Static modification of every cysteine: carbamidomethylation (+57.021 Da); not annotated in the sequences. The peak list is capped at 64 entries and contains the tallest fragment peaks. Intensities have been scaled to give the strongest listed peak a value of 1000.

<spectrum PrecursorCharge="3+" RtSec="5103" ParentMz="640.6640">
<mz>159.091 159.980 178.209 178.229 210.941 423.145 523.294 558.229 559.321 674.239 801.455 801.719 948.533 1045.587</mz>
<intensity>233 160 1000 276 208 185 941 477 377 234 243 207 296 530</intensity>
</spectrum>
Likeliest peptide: EANNFLWPFK[GG]LSSPR [fairly high, 90%]
Molecular formula: C89H130N24O24
Calculated mass: 1918.9690 Da
Error: +0.6 ppm
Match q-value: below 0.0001
From protein: Large ribosomal subunit protein uL30 (RPL7, P18124)
Residues: 203-217
Taxon: Homo sapiens
Fragment annotation: 559.321 (y5), 801.455 (y6), 948.533 (y7), 1045.587 (y8), 523.294 (y8^2), 558.229 (b5-H2O), 159.091 (W immonium)

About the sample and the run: Sample origin: Homo sapiens. Sample conditions: strain: HEK293T; material: cells; genotype: mysterin RING finger mutant (H4014N) overexpression; extract: K-ε-GG ubiquitin remnant peptide enrichment. Protease for the digest: trypsin. Instrument: Orbitrap Fusion Lumos; fragmentation: HCD.